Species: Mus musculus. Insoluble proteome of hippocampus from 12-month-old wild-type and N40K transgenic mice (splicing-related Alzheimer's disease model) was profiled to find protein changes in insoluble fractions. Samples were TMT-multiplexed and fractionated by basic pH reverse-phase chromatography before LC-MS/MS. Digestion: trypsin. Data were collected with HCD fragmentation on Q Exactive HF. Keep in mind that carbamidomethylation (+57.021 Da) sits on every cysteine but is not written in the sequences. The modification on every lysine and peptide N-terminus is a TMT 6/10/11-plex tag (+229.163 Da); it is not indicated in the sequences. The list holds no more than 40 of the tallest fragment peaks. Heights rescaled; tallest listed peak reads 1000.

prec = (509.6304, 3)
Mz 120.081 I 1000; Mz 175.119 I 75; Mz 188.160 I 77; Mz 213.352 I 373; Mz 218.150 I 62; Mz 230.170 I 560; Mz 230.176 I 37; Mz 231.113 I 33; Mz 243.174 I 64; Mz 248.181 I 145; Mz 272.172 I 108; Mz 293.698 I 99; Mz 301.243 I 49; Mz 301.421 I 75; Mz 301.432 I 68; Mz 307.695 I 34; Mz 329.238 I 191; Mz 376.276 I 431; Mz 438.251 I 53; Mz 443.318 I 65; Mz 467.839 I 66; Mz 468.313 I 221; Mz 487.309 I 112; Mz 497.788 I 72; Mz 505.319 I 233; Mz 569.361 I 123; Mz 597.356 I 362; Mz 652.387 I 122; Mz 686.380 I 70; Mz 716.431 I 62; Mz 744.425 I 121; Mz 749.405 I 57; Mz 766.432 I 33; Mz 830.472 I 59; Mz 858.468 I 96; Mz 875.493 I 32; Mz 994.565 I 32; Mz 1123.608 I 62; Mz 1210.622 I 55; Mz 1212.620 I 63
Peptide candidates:
  VREFNFEK: 99%
PTMs: only the fixed ones; Chemical formula: C65[13C]8H113N15[15N]2O18; Theoretical neutral mass: 1525.8659 Da; Backbone bonds with an ion: 7 of 7; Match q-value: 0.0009; Organism: Mus musculus; Neutral mass: 1525.869 Da; Stretches of unproven order: none
Marked peaks: y1 = 376.28, y2 = 505.32, y3 = 652.39, y4 = 766.43, b1 = 329.24, b2^2+ = 243.17, b3^2+ = 307.70, b5 = 875.49, b5^2+ = 438.25, y2-H2O = 487.31, y4-NH3 = 749.41, b2-NH3 = 468.31, b3-NH3 = 597.36, b4-NH3 = 744.43, b5-NH3 = 858.47, a1 = 301.24, immonium F = 120.08, intact tag = 230.17